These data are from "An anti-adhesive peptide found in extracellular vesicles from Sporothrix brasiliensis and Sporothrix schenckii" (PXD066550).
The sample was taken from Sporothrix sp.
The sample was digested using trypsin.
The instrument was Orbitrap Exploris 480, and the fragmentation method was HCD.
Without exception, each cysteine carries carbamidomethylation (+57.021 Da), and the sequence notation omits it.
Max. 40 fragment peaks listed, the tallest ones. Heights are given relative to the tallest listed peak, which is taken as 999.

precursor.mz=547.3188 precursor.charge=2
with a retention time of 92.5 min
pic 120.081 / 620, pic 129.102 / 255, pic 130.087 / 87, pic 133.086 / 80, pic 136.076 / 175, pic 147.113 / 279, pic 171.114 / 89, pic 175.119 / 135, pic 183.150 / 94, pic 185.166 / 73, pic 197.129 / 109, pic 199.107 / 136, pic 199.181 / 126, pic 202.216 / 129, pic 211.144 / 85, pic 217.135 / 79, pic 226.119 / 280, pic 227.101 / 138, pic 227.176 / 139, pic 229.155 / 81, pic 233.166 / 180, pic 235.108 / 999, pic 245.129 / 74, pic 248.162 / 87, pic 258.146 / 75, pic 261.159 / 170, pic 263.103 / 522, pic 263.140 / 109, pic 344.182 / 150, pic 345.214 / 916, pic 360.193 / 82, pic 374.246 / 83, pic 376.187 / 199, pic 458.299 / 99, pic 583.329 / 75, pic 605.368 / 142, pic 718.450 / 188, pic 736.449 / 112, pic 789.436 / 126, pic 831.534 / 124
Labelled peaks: y1+ 147.113; y2+ 248.162; y3+ 345.214; y4+ 458.299; y5+ 605.368; y6+ 718.450; y7+ 831.534; b2+ 263.103; b3+ 376.187; y1-H2O+ 129.102; y1-NH3+ 130.087; a2+ 235.108; PT-CO internal 171.114; IP-CO internal 183.150; PT internal 199.107; LL-CO internal 199.181; IP internal 211.144; LL internal 227.176; FL-CO internal 233.166; FL internal 261.159; FLL internal 374.246; imm F 120.081
Best match: DFLLFIPTK - very high
Elemental formula: C55H84N10O13
Precursor mass error: +1.0 ppm
Cleavages seen: 7 of 8
Precursor neutral mass: 1092.623 Da
Stretches of unproven order: D1-F2